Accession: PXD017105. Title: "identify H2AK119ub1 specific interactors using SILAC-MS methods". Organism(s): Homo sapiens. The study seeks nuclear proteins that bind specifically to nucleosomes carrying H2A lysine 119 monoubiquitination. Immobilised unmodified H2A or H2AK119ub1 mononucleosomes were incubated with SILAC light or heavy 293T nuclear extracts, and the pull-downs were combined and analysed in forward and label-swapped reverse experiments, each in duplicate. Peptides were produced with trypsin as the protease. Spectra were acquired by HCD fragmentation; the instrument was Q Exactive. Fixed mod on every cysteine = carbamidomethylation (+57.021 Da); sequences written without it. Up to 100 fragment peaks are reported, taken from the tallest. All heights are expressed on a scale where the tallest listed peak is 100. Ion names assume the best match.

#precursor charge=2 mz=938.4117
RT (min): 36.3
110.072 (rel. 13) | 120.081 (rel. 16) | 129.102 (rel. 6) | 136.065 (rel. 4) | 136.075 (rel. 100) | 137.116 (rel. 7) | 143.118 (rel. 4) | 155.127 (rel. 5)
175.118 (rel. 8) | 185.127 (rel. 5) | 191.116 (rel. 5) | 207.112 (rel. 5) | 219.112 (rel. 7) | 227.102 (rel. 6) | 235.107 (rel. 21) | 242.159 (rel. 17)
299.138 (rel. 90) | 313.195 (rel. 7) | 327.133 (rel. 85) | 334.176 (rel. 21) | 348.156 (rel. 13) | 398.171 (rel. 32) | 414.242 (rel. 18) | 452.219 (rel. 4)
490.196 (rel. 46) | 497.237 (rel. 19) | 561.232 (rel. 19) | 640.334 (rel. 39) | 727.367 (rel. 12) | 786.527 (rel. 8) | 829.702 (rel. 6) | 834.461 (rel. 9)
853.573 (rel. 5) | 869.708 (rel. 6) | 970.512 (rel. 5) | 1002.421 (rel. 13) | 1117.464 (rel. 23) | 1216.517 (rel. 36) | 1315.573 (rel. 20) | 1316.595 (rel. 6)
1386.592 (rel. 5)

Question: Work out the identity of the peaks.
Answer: 136.08 = Imm-Y | 137.12 = y1-H2O | 155.13 = y1 | 207.11 = int YA-CO | 227.10 = int PE | 235.11 = int YA | 242.16 = y2 | 299.14 = a2 | 313.20 = y3 | 327.13 = b2 | 334.18 = int YAV | 398.17 = int YYA | 414.24 = y4 | 490.20 = b3 | 497.24 = int YYAV | 561.23 = b4 | 640.33 = y6 | 727.37 = y7 | 1002.42 = y9 | 1117.46 = y10 | 1216.52 = y11 | 1315.57 = y12

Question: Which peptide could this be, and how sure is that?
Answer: YYYAVVDCDSPETASK[Label:13C(6)15N(2)]
Estimated probability: 0.99

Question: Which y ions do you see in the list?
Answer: y1, y2, y3, y4, y6, y7, y9, y10, y11 and y12.